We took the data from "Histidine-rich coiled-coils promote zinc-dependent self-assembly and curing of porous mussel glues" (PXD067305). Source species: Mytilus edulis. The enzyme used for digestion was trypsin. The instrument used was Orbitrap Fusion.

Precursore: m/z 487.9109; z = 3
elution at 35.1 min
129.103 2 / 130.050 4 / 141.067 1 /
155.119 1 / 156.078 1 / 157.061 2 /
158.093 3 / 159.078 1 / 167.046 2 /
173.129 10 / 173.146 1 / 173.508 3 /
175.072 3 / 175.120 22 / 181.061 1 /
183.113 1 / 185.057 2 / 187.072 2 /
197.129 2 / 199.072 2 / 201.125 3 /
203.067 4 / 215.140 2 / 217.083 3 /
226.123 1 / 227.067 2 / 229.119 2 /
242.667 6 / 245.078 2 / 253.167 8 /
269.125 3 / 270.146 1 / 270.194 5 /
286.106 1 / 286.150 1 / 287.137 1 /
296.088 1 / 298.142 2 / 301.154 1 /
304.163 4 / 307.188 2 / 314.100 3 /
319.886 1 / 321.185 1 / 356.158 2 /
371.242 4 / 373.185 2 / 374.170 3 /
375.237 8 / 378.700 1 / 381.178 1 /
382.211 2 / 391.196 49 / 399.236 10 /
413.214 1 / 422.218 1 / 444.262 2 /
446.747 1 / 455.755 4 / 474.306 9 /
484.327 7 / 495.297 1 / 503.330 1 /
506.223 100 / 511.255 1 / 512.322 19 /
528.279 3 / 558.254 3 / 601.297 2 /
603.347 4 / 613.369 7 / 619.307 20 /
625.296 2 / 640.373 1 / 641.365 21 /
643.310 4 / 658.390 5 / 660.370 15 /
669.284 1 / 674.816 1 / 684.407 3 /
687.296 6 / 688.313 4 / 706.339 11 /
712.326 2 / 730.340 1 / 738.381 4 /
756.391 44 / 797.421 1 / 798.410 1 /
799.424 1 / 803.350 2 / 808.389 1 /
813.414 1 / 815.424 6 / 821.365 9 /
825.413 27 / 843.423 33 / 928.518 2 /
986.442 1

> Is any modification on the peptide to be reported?
No.

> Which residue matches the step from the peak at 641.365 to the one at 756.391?
The step is 115.026; aspartate (D) has residue mass 115.027 and matches it.

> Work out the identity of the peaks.
mz,ion
175.120,y1
304.163,y2
391.196,y3
506.223,y4
619.307,y5
706.339,y6
821.365,y7
270.194,b2
399.236,b3
512.322,b4
641.365,b5
321.185,b5²⁺
756.391,b6
378.700,b6²⁺
843.423,b7
422.218,b7²⁺
158.093,y1-NH3
286.150,y2-H2O
287.137,y2-NH3
373.185,y3-H2O
374.170,y3-NH3
601.297,y5-H2O
301.154,y5-H2O²⁺
803.350,y7-H2O
253.167,b2-NH3
382.211,b3-NH3
495.297,b4-NH3
738.381,b6-H2O
825.413,b7-H2O
413.214,b7-H2O²⁺
371.242,a3
484.327,a4
613.369,a5
815.424,a7
173.129,SL-CO internal
175.072,DS-CO internal
183.113,SL-H2O internal
185.057,DS-H2O internal
199.072,SE-H2O internal
201.125,SL internal
203.067,DS internal
217.083,SE internal
227.067,ED-H2O internal
229.119,LD internal
245.078,ED internal
528.279,RELE internal

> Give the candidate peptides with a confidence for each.
IRELEDSLDSER, near certain, 99%

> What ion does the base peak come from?
The peak at m/z 506.223 is the ion y4, which here means the last 4 residues (DSER), charge 1+.

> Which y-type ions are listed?
y1, y2, y3, y4, y5, y6 and y7.